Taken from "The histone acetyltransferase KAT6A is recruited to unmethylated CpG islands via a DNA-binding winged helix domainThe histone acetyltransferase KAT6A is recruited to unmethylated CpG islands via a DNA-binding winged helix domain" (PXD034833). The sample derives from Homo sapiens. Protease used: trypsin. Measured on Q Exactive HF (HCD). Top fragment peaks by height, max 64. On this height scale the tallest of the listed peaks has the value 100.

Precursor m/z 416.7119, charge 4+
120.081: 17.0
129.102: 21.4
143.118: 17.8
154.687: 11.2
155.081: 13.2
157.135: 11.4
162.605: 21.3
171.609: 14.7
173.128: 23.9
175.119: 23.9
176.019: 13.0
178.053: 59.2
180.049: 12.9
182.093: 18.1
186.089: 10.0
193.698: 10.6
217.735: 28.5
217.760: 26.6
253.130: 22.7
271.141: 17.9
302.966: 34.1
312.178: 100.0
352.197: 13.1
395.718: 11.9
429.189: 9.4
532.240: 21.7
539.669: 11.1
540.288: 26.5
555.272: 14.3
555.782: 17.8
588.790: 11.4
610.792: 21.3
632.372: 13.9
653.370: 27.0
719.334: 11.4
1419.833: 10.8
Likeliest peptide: QAAVGQGDFHLLDHR
Confidence in the match: very high, 99%
Other candidates: none
Mods: none | Precursor error: -2.5 ppm | Matched intensity: 43% | Bonds covered: 7 of 14 | Species: Homo sapiens
Assigned peaks:
m/z 120.081: immonium F
m/z 175.119: y1
m/z 182.093: b2-H2O
m/z 186.089: internal-GQ
m/z 253.130: b3-H2O
m/z 271.141: b3
m/z 312.178: y2
m/z 352.197: b4-H2O
m/z 395.718: y6++
m/z 540.288: y4
m/z 555.272: y9++
m/z 610.792: y10-NH3++
m/z 653.370: y5